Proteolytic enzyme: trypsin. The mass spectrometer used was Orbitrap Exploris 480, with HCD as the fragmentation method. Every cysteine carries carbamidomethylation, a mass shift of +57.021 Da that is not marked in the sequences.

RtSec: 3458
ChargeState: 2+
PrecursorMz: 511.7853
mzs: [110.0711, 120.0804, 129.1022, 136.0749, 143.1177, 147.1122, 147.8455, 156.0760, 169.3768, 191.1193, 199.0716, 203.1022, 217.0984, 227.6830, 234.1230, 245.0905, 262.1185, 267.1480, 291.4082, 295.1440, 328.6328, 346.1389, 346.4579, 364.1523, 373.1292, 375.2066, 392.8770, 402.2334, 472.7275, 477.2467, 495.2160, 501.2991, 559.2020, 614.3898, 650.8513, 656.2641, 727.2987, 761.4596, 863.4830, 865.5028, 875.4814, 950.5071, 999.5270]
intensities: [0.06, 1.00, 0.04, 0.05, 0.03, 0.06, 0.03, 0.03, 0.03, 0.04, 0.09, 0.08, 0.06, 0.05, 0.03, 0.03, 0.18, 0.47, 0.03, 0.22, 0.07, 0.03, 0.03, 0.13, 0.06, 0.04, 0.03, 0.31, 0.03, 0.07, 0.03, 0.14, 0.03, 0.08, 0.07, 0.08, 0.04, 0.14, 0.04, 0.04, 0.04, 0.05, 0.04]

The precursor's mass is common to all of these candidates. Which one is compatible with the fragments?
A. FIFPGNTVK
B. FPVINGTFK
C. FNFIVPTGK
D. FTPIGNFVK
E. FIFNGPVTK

Answer: C
The matched b and y ions number 2 for A, 2 for B, 7 for C, 2 for D and 3 for E.

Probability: 99%
Peak assignments: y_1+ = 147.1122, y_4+ = 402.2334, y_5+ = 501.2991, y_6+ = 614.3898, y_7+ = 761.4596, y_8+ = 875.4814, b_2+ = 262.1185, y_1-H2O+ = 129.1022, b_2-NH3+ = 245.0905, a_2+ = 234.1230, F immonium = 120.0804